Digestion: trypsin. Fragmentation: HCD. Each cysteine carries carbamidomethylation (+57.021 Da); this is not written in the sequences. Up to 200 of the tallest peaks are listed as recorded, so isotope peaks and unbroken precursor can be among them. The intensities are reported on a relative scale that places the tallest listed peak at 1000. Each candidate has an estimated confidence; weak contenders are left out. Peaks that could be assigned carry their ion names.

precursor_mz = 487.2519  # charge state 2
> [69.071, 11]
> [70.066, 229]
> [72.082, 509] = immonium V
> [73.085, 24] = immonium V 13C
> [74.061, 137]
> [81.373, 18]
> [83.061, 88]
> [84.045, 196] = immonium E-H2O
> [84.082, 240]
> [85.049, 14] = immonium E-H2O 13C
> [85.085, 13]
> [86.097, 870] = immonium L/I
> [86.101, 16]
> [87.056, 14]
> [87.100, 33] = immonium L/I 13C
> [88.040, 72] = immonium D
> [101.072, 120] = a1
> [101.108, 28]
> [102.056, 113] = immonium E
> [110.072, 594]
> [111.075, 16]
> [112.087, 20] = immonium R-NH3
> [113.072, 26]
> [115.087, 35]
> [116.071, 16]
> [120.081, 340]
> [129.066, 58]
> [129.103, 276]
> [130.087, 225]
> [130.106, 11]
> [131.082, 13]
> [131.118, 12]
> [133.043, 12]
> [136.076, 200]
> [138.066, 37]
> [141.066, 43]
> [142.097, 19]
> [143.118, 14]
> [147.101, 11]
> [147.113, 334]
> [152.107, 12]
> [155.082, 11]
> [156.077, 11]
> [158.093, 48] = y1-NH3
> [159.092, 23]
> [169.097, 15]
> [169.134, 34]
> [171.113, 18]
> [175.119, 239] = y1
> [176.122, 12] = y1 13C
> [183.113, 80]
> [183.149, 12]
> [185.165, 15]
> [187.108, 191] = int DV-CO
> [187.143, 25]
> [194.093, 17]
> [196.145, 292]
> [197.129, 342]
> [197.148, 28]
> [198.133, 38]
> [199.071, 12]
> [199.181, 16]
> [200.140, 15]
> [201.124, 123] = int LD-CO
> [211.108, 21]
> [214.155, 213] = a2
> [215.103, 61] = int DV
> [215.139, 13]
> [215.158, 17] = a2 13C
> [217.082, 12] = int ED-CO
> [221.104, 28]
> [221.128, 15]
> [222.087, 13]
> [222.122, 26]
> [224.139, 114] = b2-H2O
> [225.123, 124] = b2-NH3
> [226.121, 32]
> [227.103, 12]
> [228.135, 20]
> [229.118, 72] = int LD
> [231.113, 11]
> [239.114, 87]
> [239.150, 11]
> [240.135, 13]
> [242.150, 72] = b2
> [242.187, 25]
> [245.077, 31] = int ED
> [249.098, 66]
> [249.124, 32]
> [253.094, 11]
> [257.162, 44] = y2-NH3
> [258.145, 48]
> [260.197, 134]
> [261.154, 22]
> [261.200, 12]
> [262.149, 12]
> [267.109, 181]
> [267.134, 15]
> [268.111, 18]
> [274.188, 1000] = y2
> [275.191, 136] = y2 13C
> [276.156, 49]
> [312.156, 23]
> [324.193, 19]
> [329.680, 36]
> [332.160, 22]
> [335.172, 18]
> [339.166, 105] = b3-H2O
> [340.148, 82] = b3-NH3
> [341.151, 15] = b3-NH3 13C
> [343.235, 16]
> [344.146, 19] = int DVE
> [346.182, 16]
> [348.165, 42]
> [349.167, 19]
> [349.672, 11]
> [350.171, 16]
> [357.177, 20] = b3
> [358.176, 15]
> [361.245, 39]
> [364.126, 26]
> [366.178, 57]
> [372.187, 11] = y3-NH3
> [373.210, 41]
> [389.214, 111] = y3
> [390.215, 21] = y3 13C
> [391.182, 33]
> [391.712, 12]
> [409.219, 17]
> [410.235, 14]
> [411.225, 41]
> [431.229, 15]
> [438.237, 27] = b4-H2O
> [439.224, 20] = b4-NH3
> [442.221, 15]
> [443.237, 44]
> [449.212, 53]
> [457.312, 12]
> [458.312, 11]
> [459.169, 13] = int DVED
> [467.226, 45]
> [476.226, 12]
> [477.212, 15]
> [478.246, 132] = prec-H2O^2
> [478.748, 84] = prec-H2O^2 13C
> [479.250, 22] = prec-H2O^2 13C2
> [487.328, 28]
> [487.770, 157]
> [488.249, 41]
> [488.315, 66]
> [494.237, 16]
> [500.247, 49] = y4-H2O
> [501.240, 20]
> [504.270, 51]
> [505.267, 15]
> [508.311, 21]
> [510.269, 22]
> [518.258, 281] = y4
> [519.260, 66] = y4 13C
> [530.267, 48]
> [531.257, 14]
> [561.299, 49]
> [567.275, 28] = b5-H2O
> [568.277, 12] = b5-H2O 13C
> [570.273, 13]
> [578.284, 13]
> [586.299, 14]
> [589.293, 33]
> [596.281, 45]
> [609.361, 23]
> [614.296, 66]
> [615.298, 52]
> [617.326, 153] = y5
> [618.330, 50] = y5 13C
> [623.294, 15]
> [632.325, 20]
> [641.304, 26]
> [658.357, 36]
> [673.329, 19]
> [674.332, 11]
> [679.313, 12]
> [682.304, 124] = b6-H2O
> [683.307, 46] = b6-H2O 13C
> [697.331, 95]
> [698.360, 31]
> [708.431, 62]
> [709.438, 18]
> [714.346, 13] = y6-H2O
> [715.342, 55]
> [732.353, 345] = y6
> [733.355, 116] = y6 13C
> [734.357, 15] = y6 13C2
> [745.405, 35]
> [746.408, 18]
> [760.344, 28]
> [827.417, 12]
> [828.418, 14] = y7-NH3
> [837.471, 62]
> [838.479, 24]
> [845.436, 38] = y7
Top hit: QLDVEDVR (firm)
Elemental formula: C40H68N12O16; Error: +1.7 ppm; Bonds covered: 7 of 7; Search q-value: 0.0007; Order not shown by the fragments: none
Likely interfering peptide: HEVTFTLK (2+), giving y1 147.113, y2 260.197, b2 267.109, y3 361.245, b3 366.178, b4 467.226, y4 508.311, y5 609.361, b5 614.296, y6 708.431, b6 715.342, y7 837.471